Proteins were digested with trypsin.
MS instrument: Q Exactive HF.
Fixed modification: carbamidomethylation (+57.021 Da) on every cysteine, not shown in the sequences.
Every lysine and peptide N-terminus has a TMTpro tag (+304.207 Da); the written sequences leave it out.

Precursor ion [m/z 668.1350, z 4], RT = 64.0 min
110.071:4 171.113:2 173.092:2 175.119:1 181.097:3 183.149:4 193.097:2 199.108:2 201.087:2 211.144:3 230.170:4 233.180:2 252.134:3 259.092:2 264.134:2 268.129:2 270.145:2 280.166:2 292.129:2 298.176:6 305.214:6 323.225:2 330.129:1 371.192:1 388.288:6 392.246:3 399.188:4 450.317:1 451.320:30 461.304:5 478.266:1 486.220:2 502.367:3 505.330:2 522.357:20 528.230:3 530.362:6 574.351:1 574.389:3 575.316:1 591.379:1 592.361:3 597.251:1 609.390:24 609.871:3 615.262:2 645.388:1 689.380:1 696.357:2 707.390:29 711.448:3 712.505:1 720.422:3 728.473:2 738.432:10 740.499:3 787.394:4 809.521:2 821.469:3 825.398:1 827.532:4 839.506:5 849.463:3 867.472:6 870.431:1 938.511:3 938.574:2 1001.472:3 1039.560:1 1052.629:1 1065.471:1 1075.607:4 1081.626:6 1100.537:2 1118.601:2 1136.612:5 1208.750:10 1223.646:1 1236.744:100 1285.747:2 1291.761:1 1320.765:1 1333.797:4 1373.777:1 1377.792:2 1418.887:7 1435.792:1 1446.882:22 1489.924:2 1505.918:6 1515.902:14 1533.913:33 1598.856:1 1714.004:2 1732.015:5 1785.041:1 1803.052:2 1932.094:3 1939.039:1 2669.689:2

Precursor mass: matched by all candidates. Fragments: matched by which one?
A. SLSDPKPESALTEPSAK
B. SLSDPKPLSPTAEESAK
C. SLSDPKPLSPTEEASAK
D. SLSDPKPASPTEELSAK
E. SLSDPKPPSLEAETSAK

Choice B, SLSDPKPLSPTAEESAK. Matches among the b and y ions: 9 for A, 20 for B, 16 for C, 10 for D and 10 for E.

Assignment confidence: 99%
Fragment annotation:
| m/z | ion |
|---|---|
| 171.113 | int. PT-CO |
| 173.092 | int. TA |
| 181.097 | int. PT-H2O |
| 183.149 | int. PL-CO |
| 199.108 | int. PT |
| 201.087 | int. AE |
| 211.144 | int. PL |
| 252.134 | int. PTA-H2O |
| 259.092 | int. EE |
| 270.145 | int. PTA |
| 280.166 | int. PLS-H2O |
| 298.176 | int. PLS |
| 305.214 | tag ion |
| 330.129 | int. AEE |
| 392.246 | b1 |
| 399.188 | int. PTAE |
| 451.320 | y1 |
| 502.367 | int. PK-CO |
| 505.330 | b2 |
| 522.357 | y2 |
| 528.230 | int. PTAEE |
| 530.362 | int. PK |
| 574.351 | b3-H2O |
| 591.379 | y3-H2O |
| 592.361 | b3 |
| 609.390 | y3 |
| 609.871 | b6-H2O^2 |
| 615.262 | int. PTAEES |
| 645.388 | int. DPK |
| 689.380 | b4-H2O |
| 707.390 | b4 |
| 720.422 | y4-H2O |
| 738.432 | y4 |
| 740.499 | int. PKPL |
| 827.532 | int. PKPLS |
| 849.463 | y5-H2O |
| 867.472 | y5 |
| 938.511 | y6 |
| 1039.560 | y7 |
| 1118.601 | y8-H2O |
| 1136.612 | y8 |
| 1208.750 | a6 |
| 1223.646 | y9 |
| 1236.744 | b6 |
| 1333.797 | b7 |
| 1418.887 | a8 |
| 1446.882 | b8 |
| 1505.918 | a9 |
| 1515.902 | b9-H2O |
| 1533.913 | b9 |
| 1714.004 | b11-H2O |
| 1732.015 | b11 |
| 1785.041 | b12-H2O |
| 1803.052 | b12 |
| 1932.094 | b13 |
Probable co-eluting peptide: GVLHQVMM(+15.99)PDSEALR/3 at m/z 668.35, with y1 175.119, b2 461.304, b3 574.389, y5 575.316, b4 711.448, y7 787.394, b5 839.506, b6 938.574, y9 1065.471